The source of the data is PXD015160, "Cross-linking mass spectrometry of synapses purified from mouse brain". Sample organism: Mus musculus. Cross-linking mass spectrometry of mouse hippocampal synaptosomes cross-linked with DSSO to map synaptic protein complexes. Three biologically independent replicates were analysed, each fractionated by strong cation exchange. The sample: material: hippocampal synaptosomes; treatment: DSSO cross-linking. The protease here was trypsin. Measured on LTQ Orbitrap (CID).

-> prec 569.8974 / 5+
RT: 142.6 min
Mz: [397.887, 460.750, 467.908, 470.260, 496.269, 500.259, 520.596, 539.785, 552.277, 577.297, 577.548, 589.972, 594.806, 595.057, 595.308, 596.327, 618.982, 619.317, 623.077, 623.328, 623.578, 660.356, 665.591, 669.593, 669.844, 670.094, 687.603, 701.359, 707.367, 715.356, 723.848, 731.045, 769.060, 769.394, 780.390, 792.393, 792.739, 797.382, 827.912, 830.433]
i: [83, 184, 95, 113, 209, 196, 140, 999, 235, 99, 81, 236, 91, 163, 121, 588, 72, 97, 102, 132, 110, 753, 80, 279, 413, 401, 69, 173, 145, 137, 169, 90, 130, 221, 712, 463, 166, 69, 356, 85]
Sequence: VADALANAAGHLDD(-h2o)LPGALSALSDLHAHK
Confidence: 15%
Alternative assignments: VADALANAAGHLD(-h2o)DLPGALSALSDLHAHK (confidence 15%)
Measured neutral mass: 2844.451 Da
Ion assignments (best match): {"y10++": 539.785, "y13++": 660.356, "b9-NH3": 780.390, "y11++": 596.327, "b17++": 792.393, "b18++": 827.912, "y23+++ isotope": 769.394, "y9++": 496.269, "y8++": 460.750, "y24+++": 792.739, "y21+++": 707.367, "b15++": 715.356, "y12-NH3++": 623.328, "y23+++": 769.060, "b5": 470.260, "y22+++": 731.045, "y25+++": 830.433, "y11+++": 397.887}